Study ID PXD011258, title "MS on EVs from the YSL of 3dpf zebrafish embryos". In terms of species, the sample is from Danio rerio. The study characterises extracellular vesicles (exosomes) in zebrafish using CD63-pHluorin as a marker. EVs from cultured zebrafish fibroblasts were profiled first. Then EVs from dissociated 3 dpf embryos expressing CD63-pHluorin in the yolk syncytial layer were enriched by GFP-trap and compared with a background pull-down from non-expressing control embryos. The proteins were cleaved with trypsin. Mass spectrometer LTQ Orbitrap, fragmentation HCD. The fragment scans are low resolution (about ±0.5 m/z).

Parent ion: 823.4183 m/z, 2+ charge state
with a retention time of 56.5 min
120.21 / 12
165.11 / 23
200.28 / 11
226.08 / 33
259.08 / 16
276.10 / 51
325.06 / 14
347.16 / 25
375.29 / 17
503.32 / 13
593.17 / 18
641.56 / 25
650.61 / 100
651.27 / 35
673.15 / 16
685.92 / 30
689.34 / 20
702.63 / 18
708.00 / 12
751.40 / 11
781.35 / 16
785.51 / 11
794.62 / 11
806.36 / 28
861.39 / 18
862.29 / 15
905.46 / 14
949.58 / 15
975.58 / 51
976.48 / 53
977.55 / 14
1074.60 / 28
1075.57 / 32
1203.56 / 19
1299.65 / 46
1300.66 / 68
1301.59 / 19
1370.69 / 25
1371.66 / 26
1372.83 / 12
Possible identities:
  FQAPQVNGDSVQTVR - 99%
Chemical formula: C70H112N22O24
Calculated mass: 1644.8220 Da
Intensity explained: 49%
Backbone bonds with an ion: 8 of 14
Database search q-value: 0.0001
Observed mass: 1644.822 Da
Order taken from the database: F1-Q2, P4-Q5, G8-D9, S10-V11, T13-R15
What each peak is: 375.29 = y3 +TVR, 503.32 = y4 +Q, 689.34 = y6 +SV, 861.39 = y8 +GD, 975.58 = y9 +N, 1074.60 = y10 +V, 1299.65 = y12 +PQ, 650.61 = y12(2+), 1370.69 = y13 +A, 685.92 = y13(2+), 276.10 = b2 +FQ, 347.16 = b3 +A, 785.51 = b7, 641.56 = y12-18(2+), 259.08 = b2-17, 1371.66 = y13+i